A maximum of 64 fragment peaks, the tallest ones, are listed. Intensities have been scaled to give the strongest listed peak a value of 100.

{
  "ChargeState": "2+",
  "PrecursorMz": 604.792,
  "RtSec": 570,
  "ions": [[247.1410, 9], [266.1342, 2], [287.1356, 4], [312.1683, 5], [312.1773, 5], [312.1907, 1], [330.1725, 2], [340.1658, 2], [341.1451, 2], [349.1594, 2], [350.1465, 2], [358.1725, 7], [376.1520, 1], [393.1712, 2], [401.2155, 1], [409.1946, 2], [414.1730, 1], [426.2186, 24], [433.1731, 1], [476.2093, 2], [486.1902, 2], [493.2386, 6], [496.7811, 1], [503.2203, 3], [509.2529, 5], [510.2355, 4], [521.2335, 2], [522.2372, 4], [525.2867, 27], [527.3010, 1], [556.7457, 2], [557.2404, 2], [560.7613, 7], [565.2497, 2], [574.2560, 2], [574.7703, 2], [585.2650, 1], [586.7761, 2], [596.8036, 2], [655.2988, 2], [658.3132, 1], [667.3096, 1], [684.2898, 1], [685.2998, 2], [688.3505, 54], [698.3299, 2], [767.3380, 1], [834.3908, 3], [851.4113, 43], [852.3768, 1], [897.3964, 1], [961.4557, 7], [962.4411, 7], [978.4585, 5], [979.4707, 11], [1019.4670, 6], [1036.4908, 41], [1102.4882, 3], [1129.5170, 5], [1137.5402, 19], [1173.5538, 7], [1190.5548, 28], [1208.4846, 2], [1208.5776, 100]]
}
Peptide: ATGQYYVNHR
Chance of being right: 99%
Mods: none
Calculated monoisotopic mass: 1207.5734 Da
Explained intensity: 74%
Protein: Small ribosomal subunit protein uS2 (rpsB, B2UPX6)
Taxon: Akkermansia muciniphila
Precursor neutral mass: 1207.569 Da
Termini: one end was not made by the enzyme
Labelled peaks:
287.1356  internal TGQ
312.1773  y(2)
341.1451  b(4)-NH3
358.1725  b(4)
409.1946  y(3)-NH3
426.2186  y(3)
493.2386  a(5)
503.2203  b(5)-H2O
510.2355  y(8)-NH3^2+
521.2335  b(5)
525.2867  y(4)
560.7613  y(9)-NH3^2+
684.2898  b(6)
688.3505  y(5)
834.3908  y(6)-NH3
851.4113  y(6)
962.4411  y(7)-NH3
979.4707  y(7)
1019.4670  y(8)-NH3
1036.4908  y(8)
1137.5402  y(9)
1208.5776  precursor

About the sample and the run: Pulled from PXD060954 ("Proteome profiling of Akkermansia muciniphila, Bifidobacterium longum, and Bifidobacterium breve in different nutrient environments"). The sample was taken from Akkermansia muciniphila ATCC BAA-835. Experimental condition: strain: ATCC BAA-835; treatment: monoculture; medium: BHI base medium; material: cell pellet; time: 24 h. Protease: trypsin. Analysis was carried out on timsTOF Pro.